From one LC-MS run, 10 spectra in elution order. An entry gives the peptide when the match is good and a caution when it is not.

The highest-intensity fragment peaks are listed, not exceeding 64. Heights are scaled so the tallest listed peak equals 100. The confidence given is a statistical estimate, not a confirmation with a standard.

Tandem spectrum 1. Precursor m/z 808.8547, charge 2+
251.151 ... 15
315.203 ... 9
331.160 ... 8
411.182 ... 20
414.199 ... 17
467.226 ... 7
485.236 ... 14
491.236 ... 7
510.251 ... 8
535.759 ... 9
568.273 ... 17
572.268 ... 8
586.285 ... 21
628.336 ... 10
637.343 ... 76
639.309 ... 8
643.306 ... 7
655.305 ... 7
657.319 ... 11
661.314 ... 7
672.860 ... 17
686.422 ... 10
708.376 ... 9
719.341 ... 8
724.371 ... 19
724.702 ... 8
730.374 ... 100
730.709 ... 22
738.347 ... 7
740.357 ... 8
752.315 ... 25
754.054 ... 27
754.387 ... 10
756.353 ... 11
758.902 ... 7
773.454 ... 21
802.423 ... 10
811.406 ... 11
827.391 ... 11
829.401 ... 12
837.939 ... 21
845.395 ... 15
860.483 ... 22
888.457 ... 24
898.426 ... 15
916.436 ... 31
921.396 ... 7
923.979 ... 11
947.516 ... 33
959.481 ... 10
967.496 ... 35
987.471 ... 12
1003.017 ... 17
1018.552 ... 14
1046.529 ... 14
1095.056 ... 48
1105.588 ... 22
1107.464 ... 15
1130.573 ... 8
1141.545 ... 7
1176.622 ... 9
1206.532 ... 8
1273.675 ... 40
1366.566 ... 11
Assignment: IHC[Carbamidomethyl]VADSDC[Carbamidomethyl]VN[Deamidated]TPK (confidence 75%)
Assigned peaks: b2 at 251.151 | b3 at 411.182 | b4 at 510.251 | y6 at 719.341 | y13^2 at 752.315 | y8 at 921.396 | y10 at 1107.464 | y11 at 1206.532 | y12 at 1366.566

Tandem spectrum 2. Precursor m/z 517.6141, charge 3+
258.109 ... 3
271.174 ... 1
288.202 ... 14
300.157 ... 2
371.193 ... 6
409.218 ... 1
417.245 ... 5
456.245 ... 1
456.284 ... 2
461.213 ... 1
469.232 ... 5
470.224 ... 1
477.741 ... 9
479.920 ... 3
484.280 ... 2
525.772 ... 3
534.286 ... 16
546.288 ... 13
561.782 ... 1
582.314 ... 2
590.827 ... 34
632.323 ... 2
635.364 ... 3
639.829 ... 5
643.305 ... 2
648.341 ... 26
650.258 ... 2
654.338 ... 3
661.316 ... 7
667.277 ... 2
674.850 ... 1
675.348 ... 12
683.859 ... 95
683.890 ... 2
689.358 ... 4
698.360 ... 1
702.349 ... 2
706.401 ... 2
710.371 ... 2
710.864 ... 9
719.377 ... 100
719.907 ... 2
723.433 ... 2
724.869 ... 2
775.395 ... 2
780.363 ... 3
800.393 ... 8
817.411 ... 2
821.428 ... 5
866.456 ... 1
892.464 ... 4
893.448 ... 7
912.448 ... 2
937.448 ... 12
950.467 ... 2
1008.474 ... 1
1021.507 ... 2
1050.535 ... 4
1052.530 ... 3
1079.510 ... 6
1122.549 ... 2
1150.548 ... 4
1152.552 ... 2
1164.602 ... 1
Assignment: not identified

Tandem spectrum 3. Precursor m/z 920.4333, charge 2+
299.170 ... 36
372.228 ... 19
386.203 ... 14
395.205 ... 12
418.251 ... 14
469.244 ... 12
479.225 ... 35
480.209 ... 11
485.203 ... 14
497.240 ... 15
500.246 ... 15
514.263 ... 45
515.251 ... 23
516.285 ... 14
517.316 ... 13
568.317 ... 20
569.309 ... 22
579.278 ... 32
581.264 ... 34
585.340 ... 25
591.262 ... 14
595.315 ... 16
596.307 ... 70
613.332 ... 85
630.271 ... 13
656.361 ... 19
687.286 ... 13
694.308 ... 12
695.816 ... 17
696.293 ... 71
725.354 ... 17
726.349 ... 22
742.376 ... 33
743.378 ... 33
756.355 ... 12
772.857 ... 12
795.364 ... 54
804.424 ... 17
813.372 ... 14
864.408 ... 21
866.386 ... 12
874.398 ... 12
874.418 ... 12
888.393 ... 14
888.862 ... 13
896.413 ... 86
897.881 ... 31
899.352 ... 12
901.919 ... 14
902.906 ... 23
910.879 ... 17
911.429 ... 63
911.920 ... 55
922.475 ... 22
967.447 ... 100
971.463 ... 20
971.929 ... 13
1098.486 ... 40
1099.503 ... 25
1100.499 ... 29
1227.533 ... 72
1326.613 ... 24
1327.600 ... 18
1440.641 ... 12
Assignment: LNATNVEMATVDAN[Deamidated]GYR (confidence 98%)
Modifications: deamidation on N14
Stretches of unproven order: L1-A3, A13-N14, G15-R17
Assigned peaks: b3 at 299.170 | int. ATNV at 386.203 | y3 at 395.205 | b5-17 at 497.240 | b5 at 514.263 | y5 at 581.264 | a6 at 585.340 | b6-18 at 595.315 | b6-17 at 596.307 | b6 at 613.332 | y6 at 696.293 | b7-17 at 725.354 | b7 at 742.376 | y7 at 795.364 | y8 at 896.413 | precursor-18^2 at 911.429 | precursor-17^2 at 911.920 | y9 at 967.447 | y10 at 1098.486 | y11 at 1227.533 | y12 at 1326.613 | y13 at 1440.641

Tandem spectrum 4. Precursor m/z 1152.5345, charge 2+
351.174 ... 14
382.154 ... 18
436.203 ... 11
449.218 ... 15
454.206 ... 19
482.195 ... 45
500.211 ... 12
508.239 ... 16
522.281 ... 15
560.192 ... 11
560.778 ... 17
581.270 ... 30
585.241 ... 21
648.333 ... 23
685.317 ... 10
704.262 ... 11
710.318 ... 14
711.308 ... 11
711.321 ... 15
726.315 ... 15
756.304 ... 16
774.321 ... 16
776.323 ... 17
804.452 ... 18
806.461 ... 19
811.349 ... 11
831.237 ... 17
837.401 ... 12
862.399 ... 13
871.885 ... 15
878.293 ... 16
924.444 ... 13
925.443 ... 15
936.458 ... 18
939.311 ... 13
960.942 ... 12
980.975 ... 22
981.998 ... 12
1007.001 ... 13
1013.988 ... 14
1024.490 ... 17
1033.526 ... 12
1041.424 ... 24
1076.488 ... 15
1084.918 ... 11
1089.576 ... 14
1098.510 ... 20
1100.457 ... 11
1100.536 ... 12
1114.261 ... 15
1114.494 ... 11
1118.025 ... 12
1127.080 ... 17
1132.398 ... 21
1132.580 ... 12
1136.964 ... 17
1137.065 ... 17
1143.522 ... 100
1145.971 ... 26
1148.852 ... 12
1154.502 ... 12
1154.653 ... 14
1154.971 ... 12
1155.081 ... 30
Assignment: none found

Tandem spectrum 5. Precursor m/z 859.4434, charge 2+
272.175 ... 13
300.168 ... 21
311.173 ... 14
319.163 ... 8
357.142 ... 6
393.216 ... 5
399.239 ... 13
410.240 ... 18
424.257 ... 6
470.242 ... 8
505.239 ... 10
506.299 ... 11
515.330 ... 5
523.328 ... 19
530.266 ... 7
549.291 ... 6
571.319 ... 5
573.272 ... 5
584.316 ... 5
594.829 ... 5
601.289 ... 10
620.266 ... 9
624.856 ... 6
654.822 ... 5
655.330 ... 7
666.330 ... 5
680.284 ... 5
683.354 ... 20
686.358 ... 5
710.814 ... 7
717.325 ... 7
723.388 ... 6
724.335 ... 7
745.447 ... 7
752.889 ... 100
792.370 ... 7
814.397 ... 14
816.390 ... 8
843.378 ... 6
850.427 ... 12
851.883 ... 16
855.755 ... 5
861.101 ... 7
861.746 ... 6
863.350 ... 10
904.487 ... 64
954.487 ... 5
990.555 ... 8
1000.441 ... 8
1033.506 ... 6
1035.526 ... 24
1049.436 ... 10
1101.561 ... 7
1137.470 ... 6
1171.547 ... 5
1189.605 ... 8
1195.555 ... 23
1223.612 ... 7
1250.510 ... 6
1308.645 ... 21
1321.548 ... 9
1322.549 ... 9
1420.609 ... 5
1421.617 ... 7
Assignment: VNPVLC[Carbamidomethyl]MPEYVIQR (confidence 98%)
Modifications: carbamidomethylation on C6
Stretches of unproven order: V1-N2, P8-Y10, V11-R14
Assigned peaks: b3 at 311.173 | b4-17 at 393.216 | y3-17 at 399.239 | b4 at 410.240 | int. NPVL at 424.257 | int. PVLC[Carbamidomethyl] at 470.242 | b5-17 at 506.299 | y4 at 515.330 | b5 at 523.328 | y10^2 at 654.822 | y10^2 13C at 655.330 | b6-17 at 666.330 | b6 at 683.354 | y12^2 at 752.889 | b7 at 814.397 | precursor-18^2 at 850.427 | y7 at 904.487 | y8 at 1035.526 | y9 at 1195.555 | y10 at 1308.645

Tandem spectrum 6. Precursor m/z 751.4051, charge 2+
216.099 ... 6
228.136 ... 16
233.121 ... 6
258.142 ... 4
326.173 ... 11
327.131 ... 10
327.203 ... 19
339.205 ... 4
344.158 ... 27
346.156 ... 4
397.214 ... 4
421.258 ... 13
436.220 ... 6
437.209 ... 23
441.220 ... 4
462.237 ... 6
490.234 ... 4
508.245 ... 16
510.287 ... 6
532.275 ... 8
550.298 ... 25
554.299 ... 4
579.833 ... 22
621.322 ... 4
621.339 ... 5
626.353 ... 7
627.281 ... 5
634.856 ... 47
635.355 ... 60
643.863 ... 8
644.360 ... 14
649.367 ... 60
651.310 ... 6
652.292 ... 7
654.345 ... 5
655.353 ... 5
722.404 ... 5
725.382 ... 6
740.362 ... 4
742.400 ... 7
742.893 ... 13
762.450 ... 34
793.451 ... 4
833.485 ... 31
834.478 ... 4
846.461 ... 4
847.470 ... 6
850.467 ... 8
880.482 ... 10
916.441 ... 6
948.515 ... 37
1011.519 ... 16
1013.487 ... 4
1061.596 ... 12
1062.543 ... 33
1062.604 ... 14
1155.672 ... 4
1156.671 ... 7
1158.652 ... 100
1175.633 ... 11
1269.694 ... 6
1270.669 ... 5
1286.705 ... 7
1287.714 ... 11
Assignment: no confident match

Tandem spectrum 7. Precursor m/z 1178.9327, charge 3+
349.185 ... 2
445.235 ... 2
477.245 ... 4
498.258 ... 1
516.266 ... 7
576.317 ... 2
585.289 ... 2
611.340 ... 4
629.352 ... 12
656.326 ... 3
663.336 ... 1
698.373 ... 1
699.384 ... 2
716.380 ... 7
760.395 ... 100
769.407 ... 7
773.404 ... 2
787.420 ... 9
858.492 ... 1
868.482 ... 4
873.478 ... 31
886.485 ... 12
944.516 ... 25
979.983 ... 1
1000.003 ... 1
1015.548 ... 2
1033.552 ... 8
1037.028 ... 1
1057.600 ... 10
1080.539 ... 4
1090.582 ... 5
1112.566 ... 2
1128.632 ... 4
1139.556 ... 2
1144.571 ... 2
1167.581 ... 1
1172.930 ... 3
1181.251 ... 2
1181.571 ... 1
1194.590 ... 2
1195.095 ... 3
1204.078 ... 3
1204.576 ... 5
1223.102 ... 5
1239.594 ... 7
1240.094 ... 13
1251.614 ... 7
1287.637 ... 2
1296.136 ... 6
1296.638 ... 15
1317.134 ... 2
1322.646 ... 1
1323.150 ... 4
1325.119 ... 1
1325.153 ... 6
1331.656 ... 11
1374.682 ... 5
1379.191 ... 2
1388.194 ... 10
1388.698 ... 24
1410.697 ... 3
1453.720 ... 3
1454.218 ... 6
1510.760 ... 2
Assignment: unassigned

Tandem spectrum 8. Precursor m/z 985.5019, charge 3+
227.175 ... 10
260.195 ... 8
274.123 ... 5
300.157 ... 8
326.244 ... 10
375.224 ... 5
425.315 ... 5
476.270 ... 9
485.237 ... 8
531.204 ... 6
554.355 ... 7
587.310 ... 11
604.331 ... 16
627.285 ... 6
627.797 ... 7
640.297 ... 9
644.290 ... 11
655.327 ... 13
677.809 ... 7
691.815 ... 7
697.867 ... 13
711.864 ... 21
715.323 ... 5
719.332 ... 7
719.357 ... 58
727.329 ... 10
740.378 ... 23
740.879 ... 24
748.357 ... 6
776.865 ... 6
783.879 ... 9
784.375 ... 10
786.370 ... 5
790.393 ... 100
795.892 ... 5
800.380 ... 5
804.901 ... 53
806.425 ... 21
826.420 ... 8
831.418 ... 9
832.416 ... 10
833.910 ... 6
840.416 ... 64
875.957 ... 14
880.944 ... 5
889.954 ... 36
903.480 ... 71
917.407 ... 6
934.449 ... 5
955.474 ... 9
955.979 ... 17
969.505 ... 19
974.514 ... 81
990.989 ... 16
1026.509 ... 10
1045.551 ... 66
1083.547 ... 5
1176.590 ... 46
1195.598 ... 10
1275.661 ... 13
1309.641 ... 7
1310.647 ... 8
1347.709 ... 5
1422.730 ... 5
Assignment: not identified

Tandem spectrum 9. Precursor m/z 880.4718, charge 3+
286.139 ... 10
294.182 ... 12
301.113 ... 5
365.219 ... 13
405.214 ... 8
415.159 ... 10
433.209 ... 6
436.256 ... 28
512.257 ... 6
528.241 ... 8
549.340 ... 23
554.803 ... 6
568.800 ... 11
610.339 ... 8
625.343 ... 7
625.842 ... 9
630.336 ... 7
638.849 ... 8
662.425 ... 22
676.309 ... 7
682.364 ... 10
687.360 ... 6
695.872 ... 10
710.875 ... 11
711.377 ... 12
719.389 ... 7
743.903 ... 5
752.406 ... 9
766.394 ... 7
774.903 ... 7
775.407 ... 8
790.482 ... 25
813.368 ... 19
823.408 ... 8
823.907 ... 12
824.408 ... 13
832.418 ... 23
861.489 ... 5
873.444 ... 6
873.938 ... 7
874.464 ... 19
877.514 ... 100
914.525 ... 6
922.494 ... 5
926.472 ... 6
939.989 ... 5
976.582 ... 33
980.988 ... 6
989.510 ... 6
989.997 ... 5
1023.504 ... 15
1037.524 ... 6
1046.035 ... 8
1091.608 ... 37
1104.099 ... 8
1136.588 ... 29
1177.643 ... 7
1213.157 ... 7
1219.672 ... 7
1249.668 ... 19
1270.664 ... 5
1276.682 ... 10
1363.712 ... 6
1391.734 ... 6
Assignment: unidentified

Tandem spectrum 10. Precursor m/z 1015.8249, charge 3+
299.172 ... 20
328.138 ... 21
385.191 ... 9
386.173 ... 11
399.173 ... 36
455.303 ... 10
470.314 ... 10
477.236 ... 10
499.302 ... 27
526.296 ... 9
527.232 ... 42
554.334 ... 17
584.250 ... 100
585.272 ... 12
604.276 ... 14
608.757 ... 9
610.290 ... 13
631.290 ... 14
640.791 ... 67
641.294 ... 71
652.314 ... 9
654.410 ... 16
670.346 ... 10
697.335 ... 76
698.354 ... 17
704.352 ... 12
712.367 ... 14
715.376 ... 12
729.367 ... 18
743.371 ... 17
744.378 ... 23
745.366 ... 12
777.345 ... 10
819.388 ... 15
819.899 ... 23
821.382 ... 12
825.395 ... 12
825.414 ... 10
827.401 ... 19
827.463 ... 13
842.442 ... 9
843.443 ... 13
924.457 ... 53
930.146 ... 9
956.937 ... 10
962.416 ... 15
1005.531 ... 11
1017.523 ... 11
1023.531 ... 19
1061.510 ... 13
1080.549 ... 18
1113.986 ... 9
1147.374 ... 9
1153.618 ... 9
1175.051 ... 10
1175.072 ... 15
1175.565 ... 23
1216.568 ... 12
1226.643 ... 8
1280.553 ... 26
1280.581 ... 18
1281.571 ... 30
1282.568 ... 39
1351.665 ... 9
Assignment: C[Pyro-carbamidomethyl]ALAQGVQIVGVNDPFIPADYMVYM[Oxidation]FK (confidence 30%); or C[Pyro-carbamidomethyl]ALAQGVQIVGVNDPFIPADYM[Oxidation]VYMFK (confidence 5%)
Positional isomers that this scan does not fully resolve.
Assigned peaks, taking the likeliest candidate: b3 at 328.138 | b4 at 399.173 | b5 at 527.232 | b6 at 584.250 | y4 at 604.276 | y10^2 at 640.791 | y10^2 13C at 641.294 | y11^2 at 697.335 | y13^2 at 819.388 | b9 at 924.457 | b10-18 at 1005.531 | b10 at 1023.531 | y18^2 at 1061.510 | b11 at 1080.549 | y10-64 at 1216.568 | y10 at 1280.581

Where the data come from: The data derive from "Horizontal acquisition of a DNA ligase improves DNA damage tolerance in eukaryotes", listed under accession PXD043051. The sample under study is from Adineta vaga. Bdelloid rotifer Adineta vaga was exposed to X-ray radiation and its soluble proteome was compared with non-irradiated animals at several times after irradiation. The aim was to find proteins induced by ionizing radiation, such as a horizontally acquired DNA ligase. Recorded for this sample: material: whole animal soluble protein extract. Digestion of the proteins employed trypsin. Instrument for these spectra: timsTOF Pro.